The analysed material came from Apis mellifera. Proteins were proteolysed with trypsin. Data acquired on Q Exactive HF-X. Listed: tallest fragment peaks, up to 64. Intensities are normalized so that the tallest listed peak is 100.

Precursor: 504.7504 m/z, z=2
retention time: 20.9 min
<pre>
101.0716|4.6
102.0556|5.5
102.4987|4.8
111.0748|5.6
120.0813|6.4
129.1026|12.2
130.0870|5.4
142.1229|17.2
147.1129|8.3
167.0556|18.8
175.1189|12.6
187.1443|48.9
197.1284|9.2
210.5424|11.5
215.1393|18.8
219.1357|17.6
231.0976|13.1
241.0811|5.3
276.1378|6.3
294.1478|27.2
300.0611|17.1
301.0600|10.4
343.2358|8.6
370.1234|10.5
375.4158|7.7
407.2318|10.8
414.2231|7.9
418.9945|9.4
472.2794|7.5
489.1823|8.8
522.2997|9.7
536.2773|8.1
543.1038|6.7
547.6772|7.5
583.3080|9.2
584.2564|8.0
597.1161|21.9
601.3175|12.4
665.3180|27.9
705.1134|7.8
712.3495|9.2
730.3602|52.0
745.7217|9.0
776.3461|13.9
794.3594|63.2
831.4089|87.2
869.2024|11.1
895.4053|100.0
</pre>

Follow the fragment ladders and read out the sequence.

Neutral mass 1007.486 Da (precursor m/z 504.7504, 2+).

Series: y; read from: C-terminus; start: water plus a proton (19.018):
y1 147.1129: +128.0951 = K
y2 294.1478: +147.0349 = M(+15.99)
y3 407.2318: +113.0840 = L/I
y4 536.2773: +129.0455 = E
y5 665.3180: +129.0407 = E
y6 794.3594: +129.0414 = E
y7 895.4053: +101.0459 = T
Final y -> MH+: 113.09 = L/I

Peptide match ITEEELM(+15.99)K; calc. mass 1007.485 Da. The masses do not tell L from I, so that choice is not read from the ladders.

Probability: 99%
Marked peaks:
102.0556 E immonium
129.1026 y1-H2O
130.0870 y1-NH3
147.1129 y1
187.1443 a2
197.1284 b2-H2O
215.1393 b2
231.0976 internal TE
276.1378 y2-H2O
294.1478 y2
343.2358 y3-CH4SO
407.2318 y3
472.2794 y4-CH4SO
489.1823 internal TEEE
536.2773 y4
584.2564 b5-H2O
601.3175 y5-CH4SO
665.3180 y5
730.3602 y6-CH4SO
776.3461 y6-H2O
794.3594 y6
831.4089 y7-CH4SO
895.4053 y7